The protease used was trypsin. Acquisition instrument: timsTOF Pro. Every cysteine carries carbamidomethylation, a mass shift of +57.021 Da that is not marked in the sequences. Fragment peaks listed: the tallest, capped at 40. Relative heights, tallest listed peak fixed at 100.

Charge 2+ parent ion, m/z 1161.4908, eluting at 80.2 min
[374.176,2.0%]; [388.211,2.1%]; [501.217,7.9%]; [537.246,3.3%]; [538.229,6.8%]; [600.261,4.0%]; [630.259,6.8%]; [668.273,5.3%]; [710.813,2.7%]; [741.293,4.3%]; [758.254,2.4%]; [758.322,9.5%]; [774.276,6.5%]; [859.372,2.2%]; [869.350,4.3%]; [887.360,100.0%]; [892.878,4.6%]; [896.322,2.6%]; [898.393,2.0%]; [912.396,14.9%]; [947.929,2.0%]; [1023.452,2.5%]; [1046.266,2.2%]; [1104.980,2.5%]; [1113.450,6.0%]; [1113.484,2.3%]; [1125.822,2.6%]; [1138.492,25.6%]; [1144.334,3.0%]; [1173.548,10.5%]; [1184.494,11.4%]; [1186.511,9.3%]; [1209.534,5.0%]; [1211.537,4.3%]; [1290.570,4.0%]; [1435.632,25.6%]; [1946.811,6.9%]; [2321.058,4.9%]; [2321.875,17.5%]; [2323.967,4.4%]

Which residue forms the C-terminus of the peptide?
Glutamate, i.e. E.

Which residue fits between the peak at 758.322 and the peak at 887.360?
A gap of 129.038 fits glutamate (E), residue mass 129.043.

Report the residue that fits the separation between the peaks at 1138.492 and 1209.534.
Subtraction gives 71.042, which matches the residue mass of alanine (A) (71.037).

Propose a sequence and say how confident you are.
IEEEEQEPEAPEPFEYIDE, probability 0.99

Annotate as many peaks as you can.
668.273 y5, 912.396 y7, 1138.492 y9, 1209.534 y10, 1435.632 y12, 501.217 b4, 630.259 b5, 758.322 b6, 887.360 b7, 1113.450 b9, 1184.494 b10, 1946.811 b16, 741.293 b6-NH3, 869.350 b7-H2O, 600.261 int(PEPFE)

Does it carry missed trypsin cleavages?
None were missed.

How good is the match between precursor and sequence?
The calculated m/z equals 1161.4946; accordingly, the error equals -3.3 ppm.

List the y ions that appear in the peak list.
y5, y7, y9, y10 and y12.